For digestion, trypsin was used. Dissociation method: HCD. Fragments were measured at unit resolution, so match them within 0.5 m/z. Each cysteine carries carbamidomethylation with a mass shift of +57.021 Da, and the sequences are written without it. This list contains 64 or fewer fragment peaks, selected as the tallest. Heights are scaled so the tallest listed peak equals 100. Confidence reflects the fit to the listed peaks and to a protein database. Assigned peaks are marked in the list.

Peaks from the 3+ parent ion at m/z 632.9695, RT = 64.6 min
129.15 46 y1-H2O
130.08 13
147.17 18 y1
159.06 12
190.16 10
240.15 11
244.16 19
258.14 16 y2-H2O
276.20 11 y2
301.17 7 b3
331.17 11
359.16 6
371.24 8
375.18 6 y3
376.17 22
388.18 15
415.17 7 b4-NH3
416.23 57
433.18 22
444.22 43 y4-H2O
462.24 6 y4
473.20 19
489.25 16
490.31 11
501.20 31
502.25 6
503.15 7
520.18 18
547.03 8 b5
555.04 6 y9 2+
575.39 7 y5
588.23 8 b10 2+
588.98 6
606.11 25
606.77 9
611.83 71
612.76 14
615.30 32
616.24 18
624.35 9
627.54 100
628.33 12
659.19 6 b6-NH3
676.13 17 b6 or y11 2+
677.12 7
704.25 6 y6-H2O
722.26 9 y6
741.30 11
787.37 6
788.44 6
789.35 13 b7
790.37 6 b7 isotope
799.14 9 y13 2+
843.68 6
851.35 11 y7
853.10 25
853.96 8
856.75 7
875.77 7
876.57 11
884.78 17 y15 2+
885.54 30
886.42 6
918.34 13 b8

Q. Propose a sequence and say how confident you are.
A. KGDMDELEKEM(ox)LSVEK
Est. probability: 0.99

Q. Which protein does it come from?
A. Structural maintenance of chromosomes protein 1A (Smc1a, Q9CU62), residues 330 to 345.